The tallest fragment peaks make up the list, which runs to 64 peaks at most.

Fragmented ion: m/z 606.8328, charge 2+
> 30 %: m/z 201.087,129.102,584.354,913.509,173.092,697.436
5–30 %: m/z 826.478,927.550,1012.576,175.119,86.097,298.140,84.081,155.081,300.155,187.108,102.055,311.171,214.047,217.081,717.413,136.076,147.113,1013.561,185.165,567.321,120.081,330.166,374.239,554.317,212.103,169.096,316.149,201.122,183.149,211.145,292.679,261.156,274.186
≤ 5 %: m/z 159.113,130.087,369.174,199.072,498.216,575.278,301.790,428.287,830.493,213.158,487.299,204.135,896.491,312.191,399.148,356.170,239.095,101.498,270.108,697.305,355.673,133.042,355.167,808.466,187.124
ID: AEVSELPNVVR 0.99
Mods: none
Explained intensity: 68%
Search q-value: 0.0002
From protein: Glycine--tRNA ligase (Gars1, Q9CZD3)
Organism: Mus musculus
Measured neutral mass: 1211.651 Da
Order not shown by the fragments: A1-E2, N8-V9
Marked peaks: 175.12 = y1 | 274.19 = y2 | 487.30 = y4 | 584.35 = y5 | 292.68 = y5^2 | 697.44 = y6 | 826.48 = y7 | 913.51 = y8 | 1012.58 = y9 | 201.09 = b2 | 300.16 = b3 | 567.32 = y5-NH3 | 808.47 = y7-H2O | 896.49 = y8-NH3 | 369.17 = b4-H2O | 498.22 = b5-H2O | 173.09 = a2 | 159.11 = internal VS-CO | 169.10 = internal VS-H2O | 183.15 = internal LP-CO | 187.11 = internal VS | 199.07 = internal SE-H2O | 211.15 = internal LP | 212.10 = internal PN | 217.08 = internal SE | 298.14 = internal EVS-H2O | 311.17 = internal PNV | 316.15 = internal EVS | 330.17 = internal SEL | 86.10 = L/I immonium | 102.06 = E immonium

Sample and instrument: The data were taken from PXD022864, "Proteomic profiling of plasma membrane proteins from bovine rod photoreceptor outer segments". Organisms in this study: Bos taurus and Mus musculus. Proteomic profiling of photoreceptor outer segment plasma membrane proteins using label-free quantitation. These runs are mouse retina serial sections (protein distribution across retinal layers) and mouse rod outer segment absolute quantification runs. Recorded for this sample: material: retina serial section; section number: 5. The digesting enzyme was trypsin. Which instrument and fragmentation? Q Exactive HF and HCD.